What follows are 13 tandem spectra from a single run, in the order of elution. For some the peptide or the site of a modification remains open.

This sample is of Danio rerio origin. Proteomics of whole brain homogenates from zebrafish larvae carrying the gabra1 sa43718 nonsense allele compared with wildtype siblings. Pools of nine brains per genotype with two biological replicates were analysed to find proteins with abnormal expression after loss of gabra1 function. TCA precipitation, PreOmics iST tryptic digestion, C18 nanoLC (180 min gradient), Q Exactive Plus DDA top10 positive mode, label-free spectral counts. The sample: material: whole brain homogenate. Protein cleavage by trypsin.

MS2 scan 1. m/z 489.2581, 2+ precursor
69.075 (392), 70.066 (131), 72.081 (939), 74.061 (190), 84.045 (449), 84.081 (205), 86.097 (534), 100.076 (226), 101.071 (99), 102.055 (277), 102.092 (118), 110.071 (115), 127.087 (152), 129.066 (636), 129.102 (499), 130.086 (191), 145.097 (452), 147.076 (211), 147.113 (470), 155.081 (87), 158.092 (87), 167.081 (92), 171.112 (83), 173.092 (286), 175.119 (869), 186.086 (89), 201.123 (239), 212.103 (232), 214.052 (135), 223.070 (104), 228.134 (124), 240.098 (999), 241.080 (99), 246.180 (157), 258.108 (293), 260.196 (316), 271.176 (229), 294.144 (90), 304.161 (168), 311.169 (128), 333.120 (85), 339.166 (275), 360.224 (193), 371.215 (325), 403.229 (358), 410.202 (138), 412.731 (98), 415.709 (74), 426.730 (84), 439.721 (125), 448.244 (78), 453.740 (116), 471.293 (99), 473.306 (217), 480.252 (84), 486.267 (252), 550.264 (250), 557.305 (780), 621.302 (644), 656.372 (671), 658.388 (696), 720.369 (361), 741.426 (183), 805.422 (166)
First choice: ATM(ox)GQLNVK, 99%
Share of listed intensity explained: 36%
Bond coverage: 7 of 8
Annotated peaks: 72.081 [immonium V] | 658.388 [y6] | 86.097 [immonium L/I] | 129.102 [y1-H2O] | 147.113 [y1] | 145.097 [a2] | 84.045 [immonium Q-NH3] | 173.092 [b2] | 473.306 [y4] | 84.081 [immonium K-NH3] | 360.224 [y3] | 130.086 [y1-NH3] | 74.061 [immonium T] | 741.426 [y7-CH4SO] | 805.422 [y7] | 246.180 [y2] | 453.740 [y8²⁺] | 101.071 [immonium Q] | 155.081 [b2-H2O] | 333.120 [int. M(ox)GQ] | 480.252 [parent-H2O²⁺]

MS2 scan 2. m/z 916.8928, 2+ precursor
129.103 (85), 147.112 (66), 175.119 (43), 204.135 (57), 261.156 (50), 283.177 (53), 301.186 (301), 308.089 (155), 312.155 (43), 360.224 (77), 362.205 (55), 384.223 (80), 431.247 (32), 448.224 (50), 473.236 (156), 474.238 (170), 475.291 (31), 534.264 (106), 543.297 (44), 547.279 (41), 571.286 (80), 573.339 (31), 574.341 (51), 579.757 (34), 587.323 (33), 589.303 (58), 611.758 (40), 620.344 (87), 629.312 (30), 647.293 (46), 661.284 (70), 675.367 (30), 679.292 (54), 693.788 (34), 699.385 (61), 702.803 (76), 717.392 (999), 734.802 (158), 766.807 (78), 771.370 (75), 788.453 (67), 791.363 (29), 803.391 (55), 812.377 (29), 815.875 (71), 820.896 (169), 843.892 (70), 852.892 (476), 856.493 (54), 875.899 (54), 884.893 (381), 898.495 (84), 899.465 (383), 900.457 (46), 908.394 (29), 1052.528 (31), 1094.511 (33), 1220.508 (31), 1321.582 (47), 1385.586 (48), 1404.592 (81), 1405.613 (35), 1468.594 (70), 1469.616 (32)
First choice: VRYDQEM(diox)MHYM(ox)PGK, 25%; or VRYDQEMM(diox)HYM(ox)PGK, 15%; or something unlisted, 60%
The site of the modification is ambiguous.
Annotated peaks under the best match: 884.893 [parent-CH4SO²⁺] | 301.186 [y3] | 534.264 [b4] | 129.103 [y1-H2O] | 384.223 [y4-CH4SO] | 766.807 [b11²⁺] | 1468.594 [b11-CH4SO] | 147.112 [y1] | 204.135 [y2] | 283.177 [y3-H2O] | 448.224 [y4] | 1385.586 [b10] | 611.758 [b9²⁺] | 791.363 [b6] | 908.394 [parent-NH3²⁺]

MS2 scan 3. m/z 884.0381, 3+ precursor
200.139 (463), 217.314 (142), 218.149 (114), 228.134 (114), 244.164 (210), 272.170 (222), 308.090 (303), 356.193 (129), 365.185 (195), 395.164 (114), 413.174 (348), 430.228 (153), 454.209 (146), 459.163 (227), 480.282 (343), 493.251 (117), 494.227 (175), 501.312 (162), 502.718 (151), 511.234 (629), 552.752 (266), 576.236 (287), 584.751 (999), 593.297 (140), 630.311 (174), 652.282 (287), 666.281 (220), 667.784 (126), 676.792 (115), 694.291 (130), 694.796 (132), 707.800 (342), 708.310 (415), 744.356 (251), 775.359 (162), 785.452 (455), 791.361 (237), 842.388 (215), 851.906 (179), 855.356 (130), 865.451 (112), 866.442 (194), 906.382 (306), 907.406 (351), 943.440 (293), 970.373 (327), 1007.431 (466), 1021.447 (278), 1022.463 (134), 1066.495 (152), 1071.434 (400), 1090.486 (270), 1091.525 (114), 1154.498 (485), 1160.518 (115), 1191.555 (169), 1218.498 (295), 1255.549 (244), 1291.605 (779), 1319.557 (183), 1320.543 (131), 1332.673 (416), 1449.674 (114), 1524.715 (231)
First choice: NLQHHNYNM(ox)YTFTDMDVEM(diox)AK, 60%; or NLQHHNYNM(ox)YTFTDM(diox)DVEMAK, 25%
The site of the modification is ambiguous.
Annotated peaks under the best match: 584.751 [b9²⁺] | 511.234 [b8²⁺] | 200.139 [a2] | 1071.434 [y9] | 907.406 [b7] | 707.800 [b11-H2O²⁺] | 970.373 [y8] | 1218.498 [y10] | 576.236 [b9-NH3²⁺] | 1021.447 [b8] | 744.356 [b6] | 666.281 [b10²⁺] | 1319.557 [y11] | 630.311 [b5] | 502.718 [b8-NH3²⁺] | 454.209 [b7²⁺] | 855.356 [y7] | 356.193 [b3] | 493.251 [b4] | 218.149 [y2] | 228.134 [b2]

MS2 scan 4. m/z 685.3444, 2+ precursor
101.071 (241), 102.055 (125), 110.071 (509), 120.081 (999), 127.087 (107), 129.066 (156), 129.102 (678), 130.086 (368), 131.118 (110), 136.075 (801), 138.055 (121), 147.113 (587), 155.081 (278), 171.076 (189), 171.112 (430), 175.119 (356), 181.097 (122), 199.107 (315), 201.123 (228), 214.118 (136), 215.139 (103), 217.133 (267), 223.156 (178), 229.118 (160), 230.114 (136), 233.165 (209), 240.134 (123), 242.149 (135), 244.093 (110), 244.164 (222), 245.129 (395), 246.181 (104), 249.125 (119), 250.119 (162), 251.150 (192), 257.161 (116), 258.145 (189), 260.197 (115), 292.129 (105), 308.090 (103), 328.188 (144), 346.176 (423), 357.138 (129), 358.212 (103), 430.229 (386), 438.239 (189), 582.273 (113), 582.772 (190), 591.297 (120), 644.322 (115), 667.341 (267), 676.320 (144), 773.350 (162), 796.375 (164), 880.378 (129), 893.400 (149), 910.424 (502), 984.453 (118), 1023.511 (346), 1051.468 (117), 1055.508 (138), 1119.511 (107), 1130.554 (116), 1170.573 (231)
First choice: TPFINETQYQK isolated at M+1, 99%
Share of listed intensity explained: 56%
Bond coverage: 6 of 10
Annotated peaks: 120.081 [immonium F] | 136.075 [immonium Y] | 129.102 [y1-H2O] | 147.113 [y1] | 910.424 [y7] | 171.112 [a2] | 346.176 [b3] | 245.129 [int. PF] | 130.086 [y1-NH3] | 1023.511 [y8] | 199.107 [b2] | 217.133 [int. PF-CO] | 667.341 [y5] | 101.071 [immonium Q] | 1170.573 [y9] | 258.145 [y2-NH3] | 796.375 [y6] | 893.400 [y7-NH3] | 230.114 [int. TQ] | 102.055 [immonium E] | 181.097 [b2-H2O] | 257.161 [y2-H2O] | 244.093 [int. NE] | 292.129 [int. QY] | 358.212 [int. PFI]

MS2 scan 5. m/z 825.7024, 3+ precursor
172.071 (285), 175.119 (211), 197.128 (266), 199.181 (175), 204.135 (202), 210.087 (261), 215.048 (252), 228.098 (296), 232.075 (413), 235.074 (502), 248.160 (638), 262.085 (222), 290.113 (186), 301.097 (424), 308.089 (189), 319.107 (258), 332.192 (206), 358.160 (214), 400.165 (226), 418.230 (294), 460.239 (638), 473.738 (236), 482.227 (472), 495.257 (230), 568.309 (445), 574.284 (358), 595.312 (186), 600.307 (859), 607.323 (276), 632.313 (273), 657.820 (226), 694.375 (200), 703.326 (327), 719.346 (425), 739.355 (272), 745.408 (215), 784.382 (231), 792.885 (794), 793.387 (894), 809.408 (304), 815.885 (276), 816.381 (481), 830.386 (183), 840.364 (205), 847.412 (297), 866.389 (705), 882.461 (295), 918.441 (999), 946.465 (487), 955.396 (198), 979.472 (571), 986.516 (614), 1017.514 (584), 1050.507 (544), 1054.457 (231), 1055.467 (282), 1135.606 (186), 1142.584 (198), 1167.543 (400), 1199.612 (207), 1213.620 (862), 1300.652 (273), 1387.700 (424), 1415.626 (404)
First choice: AC(cam)SVC(cam)NM(ox)TFSSPVVAQSHYQGK isolated at M+1, 98%
Share of listed intensity explained: 29%
Bond coverage: 13 of 21
Annotated peaks: 918.441 [y8] | 1213.620 [y11] | 1017.514 [y9] | 719.346 [y6] | 301.097 [b3-H2O] | 1387.700 [y13] | 232.075 [b2] | 809.408 [y15-H2O²⁺] | 847.412 [y7] | 607.323 [y11²⁺] | 632.313 [y5] | 1300.652 [y12] | 319.107 [b3] | 495.257 [y4] | 400.165 [b4-H2O] | 332.192 [y3] | 204.135 [y2] | 830.386 [y7-NH3]

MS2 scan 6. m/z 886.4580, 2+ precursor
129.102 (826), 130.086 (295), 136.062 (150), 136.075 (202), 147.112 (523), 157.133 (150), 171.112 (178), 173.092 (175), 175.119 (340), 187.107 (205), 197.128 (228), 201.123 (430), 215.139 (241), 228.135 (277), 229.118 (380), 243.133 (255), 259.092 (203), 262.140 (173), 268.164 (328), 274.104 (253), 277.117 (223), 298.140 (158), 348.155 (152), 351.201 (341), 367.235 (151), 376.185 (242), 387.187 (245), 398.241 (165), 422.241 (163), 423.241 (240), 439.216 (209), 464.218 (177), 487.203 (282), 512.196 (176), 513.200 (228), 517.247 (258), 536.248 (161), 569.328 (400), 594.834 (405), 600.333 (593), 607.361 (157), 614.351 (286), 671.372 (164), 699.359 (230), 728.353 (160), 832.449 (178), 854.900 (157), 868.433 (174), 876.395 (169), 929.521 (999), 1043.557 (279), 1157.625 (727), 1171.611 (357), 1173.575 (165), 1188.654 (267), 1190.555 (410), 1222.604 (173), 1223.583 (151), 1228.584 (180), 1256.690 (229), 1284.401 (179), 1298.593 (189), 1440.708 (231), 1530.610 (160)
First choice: DLEELGANPPHSLGPPK isolated at M+1, 99%
Share of listed intensity explained: 30%
Bond coverage: 8 of 16
Annotated peaks: 929.521 [y9] | 129.102 [y1-H2O] | 147.112 [y1] | 201.123 [a2] | 229.118 [b2] | 1171.611 [y12] | 268.164 [int. LGP] | 130.086 [y1-NH3] | 487.203 [b4] | 1043.557 [y10] | 1173.575 [b11] | 398.241 [y4] | 728.353 [b7]

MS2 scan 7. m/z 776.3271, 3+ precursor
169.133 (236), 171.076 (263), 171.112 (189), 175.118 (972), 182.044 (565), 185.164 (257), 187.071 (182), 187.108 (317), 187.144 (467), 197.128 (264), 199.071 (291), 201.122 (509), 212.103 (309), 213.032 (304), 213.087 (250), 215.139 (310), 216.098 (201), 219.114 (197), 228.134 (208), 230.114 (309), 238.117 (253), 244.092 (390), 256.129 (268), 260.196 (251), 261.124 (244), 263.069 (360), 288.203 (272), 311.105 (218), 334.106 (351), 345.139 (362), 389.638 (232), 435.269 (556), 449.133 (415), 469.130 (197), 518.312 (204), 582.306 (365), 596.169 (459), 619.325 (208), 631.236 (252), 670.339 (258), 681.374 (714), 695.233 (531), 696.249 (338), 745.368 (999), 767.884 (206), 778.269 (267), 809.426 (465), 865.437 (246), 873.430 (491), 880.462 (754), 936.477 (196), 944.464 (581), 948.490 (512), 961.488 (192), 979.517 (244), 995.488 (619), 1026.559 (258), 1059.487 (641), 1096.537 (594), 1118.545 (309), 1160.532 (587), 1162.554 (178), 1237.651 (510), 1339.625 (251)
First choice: DMGEM(diox)VTQDQTDAQYM(ox)FLR, 60%; or DM(diox)GEMVTQDQTDAQYM(ox)FLR, 25%
The site of the modification is ambiguous.
Annotated peaks under the best match: 745.368 [y5] | 175.118 [y1] | 880.462 [y7-CH4SO] | 681.374 [y5-CH4SO] | 1059.487 [y8] | 995.488 [y8-CH4SO] | 1096.537 [y9-CH4SO] | 1160.532 [y9] | 944.464 [y7] | 435.269 [y3] | 695.233 [b6] | 873.430 [y6] | 809.426 [y6-CH4SO] | 596.169 [b5] | 582.306 [y4] | 345.139 [int. TQD] | 288.203 [y2] | 778.269 [b7-H2O] | 1339.625 [y11-CH4SO]

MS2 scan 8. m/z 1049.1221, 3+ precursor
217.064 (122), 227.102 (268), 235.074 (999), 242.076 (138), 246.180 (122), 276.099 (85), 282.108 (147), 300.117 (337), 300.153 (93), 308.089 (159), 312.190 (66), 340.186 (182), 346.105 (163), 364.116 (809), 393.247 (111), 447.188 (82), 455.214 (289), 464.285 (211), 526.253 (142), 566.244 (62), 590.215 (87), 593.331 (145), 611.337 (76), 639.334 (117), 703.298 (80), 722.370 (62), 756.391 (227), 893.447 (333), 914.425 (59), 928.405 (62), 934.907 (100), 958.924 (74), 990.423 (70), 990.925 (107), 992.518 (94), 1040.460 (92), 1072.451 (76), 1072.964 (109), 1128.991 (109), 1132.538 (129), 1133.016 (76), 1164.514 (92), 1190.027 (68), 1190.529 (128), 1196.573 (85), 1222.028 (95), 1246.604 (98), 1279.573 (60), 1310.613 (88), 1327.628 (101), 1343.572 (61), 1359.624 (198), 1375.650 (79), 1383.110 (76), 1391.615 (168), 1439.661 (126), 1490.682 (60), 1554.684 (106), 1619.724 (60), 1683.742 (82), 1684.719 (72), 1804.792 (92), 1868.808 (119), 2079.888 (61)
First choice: M(ox)SEPEIDALM(diox)QGQEDENGMVHYEAFVK, 60%; or M(ox)SEPEIDALMQGQEDENGM(diox)VHYEAFVK, 25%; or something unlisted, 15%
The site of the modification is ambiguous.
Annotated peaks under the best match: 235.074 [b2] | 364.116 [b3] | 300.117 [b3-CH4SO] | 893.447 [y7] | 455.214 [int. PEID] | 227.102 [int. EP] | 756.391 [y6] | 464.285 [y4] | 340.186 [int. PEI] | 1391.615 [y24²⁺] | 346.105 [b3-H2O] | 593.331 [y5] | 526.253 [int. PEIDA] | 217.064 [b2-H2O] | 246.180 [y2] | 639.334 [int. PEIDAL] | 393.247 [y3] | 1128.991 [y19²⁺] | 1222.028 [y21²⁺] | 992.518 [y8] | 300.153 [int. IDA] | 1164.514 [y20²⁺] | 590.215 [b5] | 703.298 [b6] | 1072.451 [y18²⁺] | 1383.110 [y24-NH3²⁺]

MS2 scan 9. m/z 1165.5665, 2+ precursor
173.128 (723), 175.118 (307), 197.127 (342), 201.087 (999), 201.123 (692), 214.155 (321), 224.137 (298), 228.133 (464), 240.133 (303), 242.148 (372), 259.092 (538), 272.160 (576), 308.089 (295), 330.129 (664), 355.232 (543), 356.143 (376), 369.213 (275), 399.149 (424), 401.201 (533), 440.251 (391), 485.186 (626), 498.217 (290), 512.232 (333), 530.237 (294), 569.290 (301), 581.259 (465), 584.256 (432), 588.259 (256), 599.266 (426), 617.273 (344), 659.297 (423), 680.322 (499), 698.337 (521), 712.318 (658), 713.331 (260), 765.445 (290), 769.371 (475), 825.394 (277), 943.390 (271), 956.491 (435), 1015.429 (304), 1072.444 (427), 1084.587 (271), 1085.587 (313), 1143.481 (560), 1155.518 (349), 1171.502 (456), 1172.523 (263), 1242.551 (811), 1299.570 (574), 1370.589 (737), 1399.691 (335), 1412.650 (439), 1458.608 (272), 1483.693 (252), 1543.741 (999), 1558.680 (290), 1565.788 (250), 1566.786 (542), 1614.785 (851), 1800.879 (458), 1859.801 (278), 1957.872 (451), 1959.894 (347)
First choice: SIAEESVAGSGEEKPEEEVQLI, 99%
Share of listed intensity explained: 43%
Bond coverage: 11 of 21
Annotated peaks: 1543.741 [y14] | 1614.785 [y15] | 173.128 [a2] | 201.123 [b2] | 330.129 [int. AEE] | 485.186 [int. PEEE] | 272.160 [b3] | 355.232 [y3-H2O] | 401.201 [b4] | 698.337 [b7-H2O] | 769.371 [b8-H2O] | 228.133 [int. VAG] | 1800.879 [y17] | 1957.872 [b19] | 956.491 [y8] | 584.256 [int. PEEEV] | 599.266 [b6-H2O] | 356.143 [int. PEE] | 617.273 [b6] | 1399.691 [y12] | 512.232 [b5-H2O] | 1085.587 [y9+i] | 530.237 [b5] | 1084.587 [y9]

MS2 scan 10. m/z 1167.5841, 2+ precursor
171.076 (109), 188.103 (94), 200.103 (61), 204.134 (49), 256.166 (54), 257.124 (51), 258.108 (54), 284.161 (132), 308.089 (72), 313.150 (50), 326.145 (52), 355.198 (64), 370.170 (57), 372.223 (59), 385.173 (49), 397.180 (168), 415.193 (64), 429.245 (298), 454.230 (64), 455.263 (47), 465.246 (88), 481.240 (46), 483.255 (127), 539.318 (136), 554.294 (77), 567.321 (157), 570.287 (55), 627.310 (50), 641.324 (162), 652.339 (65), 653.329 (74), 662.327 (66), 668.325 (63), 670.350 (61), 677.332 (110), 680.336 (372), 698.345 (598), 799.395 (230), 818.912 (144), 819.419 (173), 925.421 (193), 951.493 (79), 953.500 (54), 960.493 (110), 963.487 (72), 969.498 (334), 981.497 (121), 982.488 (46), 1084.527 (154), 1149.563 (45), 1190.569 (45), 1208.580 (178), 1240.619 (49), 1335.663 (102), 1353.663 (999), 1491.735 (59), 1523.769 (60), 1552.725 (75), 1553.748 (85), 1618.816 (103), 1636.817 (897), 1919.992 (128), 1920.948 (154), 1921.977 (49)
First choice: AGAAGSP(ox)GLP(ox)GLP(ox)GVDGLTGPDGPAGK, 70%; or something unlisted, 30%
Annotated peaks: 1353.663 [y15] | 1636.817 [b19] | 698.345 [b9] | 680.336 [b9-H2O] | 969.498 [y11] | 429.245 [y5] | 799.395 [y9] | 819.419 [y18²⁺+i] | 397.180 [b6-H2O] | 641.324 [y7] | 1084.527 [y12] | 818.912 [y18²⁺] | 284.161 [int. P(ox)GL] | 981.497 [b12] | 677.332 [y15²⁺] | 960.493 [y21²⁺] | 171.076 [int. P(ox)G] | 1618.816 [b19-H2O] | 1335.663 [y15-H2O] | 951.493 [y11-H2O] | 963.487 [b12-H2O] | 355.198 [y4-NH3] | 454.230 [int. P(ox)GLP(ox)G] | 415.193 [b6] | 668.325 [y15-H2O²⁺] | 200.103 [b3] | 670.350 [a9] | 1523.769 [y17] | 372.223 [y4] | 953.500 [a12] | 258.108 [int. GSP(ox)] | 257.124 [int. GAAG] | 204.134 [y2] | 1240.619 [y14] | 385.173 [int. P(ox)GVD]

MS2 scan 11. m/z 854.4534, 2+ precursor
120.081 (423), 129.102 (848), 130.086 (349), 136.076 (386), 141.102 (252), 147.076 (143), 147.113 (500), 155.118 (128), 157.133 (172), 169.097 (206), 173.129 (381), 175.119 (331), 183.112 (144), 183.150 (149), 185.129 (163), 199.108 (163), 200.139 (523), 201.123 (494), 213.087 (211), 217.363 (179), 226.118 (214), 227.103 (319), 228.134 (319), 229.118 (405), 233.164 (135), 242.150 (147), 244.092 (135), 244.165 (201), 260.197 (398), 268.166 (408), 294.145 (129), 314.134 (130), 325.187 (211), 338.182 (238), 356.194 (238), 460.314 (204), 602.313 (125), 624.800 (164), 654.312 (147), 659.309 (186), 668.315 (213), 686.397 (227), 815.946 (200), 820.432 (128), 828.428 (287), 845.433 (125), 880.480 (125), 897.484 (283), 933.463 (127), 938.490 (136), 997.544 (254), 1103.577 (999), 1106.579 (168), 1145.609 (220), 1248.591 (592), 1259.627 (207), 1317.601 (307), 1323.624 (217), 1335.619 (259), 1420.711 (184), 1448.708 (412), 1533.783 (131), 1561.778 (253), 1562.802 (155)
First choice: SLGGERLDFSADSLLK, 80%; or something unlisted, 20%
Annotated peaks: 129.102 [y1-H2O] | 1248.591 [b12] | 147.113 [y1] | 201.123 [b2] | 120.081 [immonium F] | 1448.708 [b14] | 260.197 [y2] | 173.129 [a2] | 130.086 [y1-NH3] | 228.134 [int. LGG] | 1317.601 [b13-H2O] | 828.428 [b8] | 1335.619 [b13] | 1561.778 [b15] | 668.315 [b13²⁺] | 460.314 [y4] | 659.309 [b13-H2O²⁺] | 1420.711 [a14] | 624.800 [b12²⁺] | 183.112 [b2-H2O] | 244.092 [int. GGE] | 880.480 [y8]

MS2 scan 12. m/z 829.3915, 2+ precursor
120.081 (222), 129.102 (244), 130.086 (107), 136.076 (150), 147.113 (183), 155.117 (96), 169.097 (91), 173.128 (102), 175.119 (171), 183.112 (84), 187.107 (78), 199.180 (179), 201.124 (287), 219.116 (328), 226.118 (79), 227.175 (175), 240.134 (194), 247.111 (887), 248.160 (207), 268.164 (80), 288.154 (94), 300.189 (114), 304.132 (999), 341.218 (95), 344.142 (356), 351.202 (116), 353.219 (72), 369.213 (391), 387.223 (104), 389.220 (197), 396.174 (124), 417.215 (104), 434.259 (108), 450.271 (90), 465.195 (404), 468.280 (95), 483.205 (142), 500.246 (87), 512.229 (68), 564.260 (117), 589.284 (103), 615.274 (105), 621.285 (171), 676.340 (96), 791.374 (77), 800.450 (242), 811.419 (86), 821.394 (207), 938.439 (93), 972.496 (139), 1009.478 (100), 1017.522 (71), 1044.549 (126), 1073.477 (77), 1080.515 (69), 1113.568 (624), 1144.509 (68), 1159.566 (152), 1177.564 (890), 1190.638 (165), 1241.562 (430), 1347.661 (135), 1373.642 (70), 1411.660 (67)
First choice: M(ox)VGLPAAFDMM(diox)LTGR, 20%; or M(ox)VGLPAAFDM(diox)MLTGR, 20%; or something unlisted, 60%
The site of the modification is ambiguous.
Annotated peaks under the best match: 304.132 [b3] | 247.111 [b2] | 1241.562 [y11] | 219.116 [a2] | 120.081 [immonium F] | 389.220 [a4] | 240.134 [b3-CH4SO] | 621.285 [y11²⁺] | 175.119 [y1] | 417.215 [b4] | 450.271 [b5-CH4SO] | 183.112 [b2-CH4SO] | 268.164 [int. GLP] | 1073.477 [y9] | 353.219 [b4-CH4SO] | 1144.509 [y10] | 1411.660 [y13]

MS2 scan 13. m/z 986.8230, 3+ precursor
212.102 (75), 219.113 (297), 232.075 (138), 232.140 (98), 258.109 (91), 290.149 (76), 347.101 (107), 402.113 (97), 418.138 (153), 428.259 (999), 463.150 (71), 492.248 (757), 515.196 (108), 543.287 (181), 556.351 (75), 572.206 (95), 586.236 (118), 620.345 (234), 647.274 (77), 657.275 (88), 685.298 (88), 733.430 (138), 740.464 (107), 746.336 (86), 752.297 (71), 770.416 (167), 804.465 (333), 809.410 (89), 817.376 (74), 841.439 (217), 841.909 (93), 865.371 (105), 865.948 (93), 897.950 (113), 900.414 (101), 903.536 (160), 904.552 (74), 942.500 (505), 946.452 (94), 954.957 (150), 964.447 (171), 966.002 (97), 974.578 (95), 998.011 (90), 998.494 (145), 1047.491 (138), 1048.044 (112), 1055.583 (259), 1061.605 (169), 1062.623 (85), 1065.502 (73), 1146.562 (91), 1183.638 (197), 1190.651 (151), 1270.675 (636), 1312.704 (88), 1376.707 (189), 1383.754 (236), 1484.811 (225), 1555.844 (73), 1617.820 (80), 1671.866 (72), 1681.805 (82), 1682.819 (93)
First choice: FAAGEEMLVTVLSAM(diox)GEESAVALKPM(ox)TK, 35%; or FAAGEEMLVTVLSAM(diox)GEESAVALKP(ox)MTK, 5%; or something unlisted, 60%
The site of the modification is ambiguous.
Annotated peaks under the best match: 492.248 [y4] | 804.465 [y7] | 219.113 [b2] | 620.345 [y5] | 1376.707 [y13] | 1061.605 [y10] | 903.536 [y8] | 1190.651 [y11] | 733.430 [y6] | 740.464 [y7-CH4SO] | 974.578 [y9] | 258.109 [int. AGE] | 290.149 [b3]